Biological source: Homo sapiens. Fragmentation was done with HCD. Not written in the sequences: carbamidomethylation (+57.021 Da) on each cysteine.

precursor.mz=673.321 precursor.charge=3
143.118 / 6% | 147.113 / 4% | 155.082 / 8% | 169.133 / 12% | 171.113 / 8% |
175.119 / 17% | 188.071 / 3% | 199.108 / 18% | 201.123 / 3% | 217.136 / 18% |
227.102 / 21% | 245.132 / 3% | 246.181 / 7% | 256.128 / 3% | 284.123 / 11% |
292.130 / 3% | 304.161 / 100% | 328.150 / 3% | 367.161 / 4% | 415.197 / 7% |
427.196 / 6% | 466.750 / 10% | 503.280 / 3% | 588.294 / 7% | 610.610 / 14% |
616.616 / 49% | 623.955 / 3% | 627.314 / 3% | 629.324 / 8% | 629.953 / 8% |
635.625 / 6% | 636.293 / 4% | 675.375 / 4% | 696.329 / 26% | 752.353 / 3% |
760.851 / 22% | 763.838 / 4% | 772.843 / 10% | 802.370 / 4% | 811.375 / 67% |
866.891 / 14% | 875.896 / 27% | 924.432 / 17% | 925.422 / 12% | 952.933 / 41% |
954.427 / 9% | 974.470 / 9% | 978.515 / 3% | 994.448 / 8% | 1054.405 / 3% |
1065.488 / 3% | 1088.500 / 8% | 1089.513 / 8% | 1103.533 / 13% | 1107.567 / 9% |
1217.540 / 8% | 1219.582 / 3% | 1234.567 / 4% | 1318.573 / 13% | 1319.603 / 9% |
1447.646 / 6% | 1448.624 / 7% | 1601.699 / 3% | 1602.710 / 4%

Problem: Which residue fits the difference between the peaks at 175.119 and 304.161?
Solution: Here the gap is 129.042, a match for glutamate (E) with its residue mass of 129.043.

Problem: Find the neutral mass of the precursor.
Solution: 2016.941 Da, from (m/z − 1.00728) × 3.

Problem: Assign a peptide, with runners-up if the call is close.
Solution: IGPETESENEFRPLDER
Estimated confidence: 99%

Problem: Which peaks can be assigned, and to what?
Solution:
a2 143.118
internal GP 155.082
b2 171.113
y1 175.119
internal PE-CO 199.108
internal PE 227.102
internal GPE 284.123
y2 304.161
internal PET 328.150
y7++ 466.750
y9++ 588.294
y15+++ 616.616
y5 629.324
y16+++ 635.625
y11++ 696.329
y12++ 760.851
y13-H2O++ 802.370
y13++ 811.375
y14-H2O++ 866.891
y14++ 875.896
y16++ 952.933